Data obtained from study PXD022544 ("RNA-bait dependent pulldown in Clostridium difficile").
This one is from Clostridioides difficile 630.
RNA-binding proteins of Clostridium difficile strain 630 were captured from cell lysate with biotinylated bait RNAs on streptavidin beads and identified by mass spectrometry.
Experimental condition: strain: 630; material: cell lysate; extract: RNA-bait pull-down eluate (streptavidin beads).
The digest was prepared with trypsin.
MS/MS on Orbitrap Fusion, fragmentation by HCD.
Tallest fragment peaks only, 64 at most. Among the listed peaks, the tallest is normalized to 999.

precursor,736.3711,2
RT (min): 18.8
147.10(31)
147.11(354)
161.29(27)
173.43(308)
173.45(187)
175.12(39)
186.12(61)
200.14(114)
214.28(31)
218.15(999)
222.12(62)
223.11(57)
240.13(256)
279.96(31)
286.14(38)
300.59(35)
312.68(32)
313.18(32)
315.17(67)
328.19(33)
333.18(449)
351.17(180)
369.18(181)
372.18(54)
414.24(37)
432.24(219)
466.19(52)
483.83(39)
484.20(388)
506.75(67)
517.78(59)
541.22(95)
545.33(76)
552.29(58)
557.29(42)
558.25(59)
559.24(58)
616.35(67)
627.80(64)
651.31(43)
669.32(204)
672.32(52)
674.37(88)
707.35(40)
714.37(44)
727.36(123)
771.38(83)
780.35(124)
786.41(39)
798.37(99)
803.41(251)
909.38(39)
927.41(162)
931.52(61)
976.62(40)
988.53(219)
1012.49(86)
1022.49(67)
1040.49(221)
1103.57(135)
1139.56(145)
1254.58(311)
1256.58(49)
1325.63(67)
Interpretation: (pyro)-QKEDGKEEIVDAK
Match confidence: high, 99%
Not ruled out: none
Molecular formula: C62H102N16O25; Calculated monoisotopic mass: 1470.7202 Da; Error: +5.1 ppm; Backbone bonds with an ion: 11 of 12; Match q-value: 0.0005; Source protein: Heat shock protein 90 (Heat shock protein HtpG)(High temperature protein G) (htpG, Q18D10); Position in protein: 229-241; Observed mass: 1470.728 Da; Residues whose order the peaks leave open: Q1-K2
Fragment annotation:
y1: 147.11
int(GK): 186.12
y2-H2O: 200.14
y2: 218.15
b2-H2O: 222.12
b2-NH3: 223.11
b2: 240.13
int(VDA): 286.14
y3-H2O: 315.17
y3: 333.18
b3-H2O: 351.17
b3: 369.18
int(EEI): 372.18
y4-H2O: 414.24
y4: 432.24
b4-H2O: 466.19
b4: 484.20
b5: 541.22
y5: 545.33
y10++: 552.29
b11++: 627.80
b6-H2O: 651.31
b6: 669.32
y6: 674.37
precursor-H2O++: 727.36
b7-H2O: 780.35
b7: 798.37
y7: 803.41
b8-H2O: 909.38
b8: 927.41
y8: 931.52
y9: 988.53
a9: 1012.49
b9-H2O: 1022.49
b9: 1040.49
y10: 1103.57
b10: 1139.56
b11: 1254.58
b12: 1325.63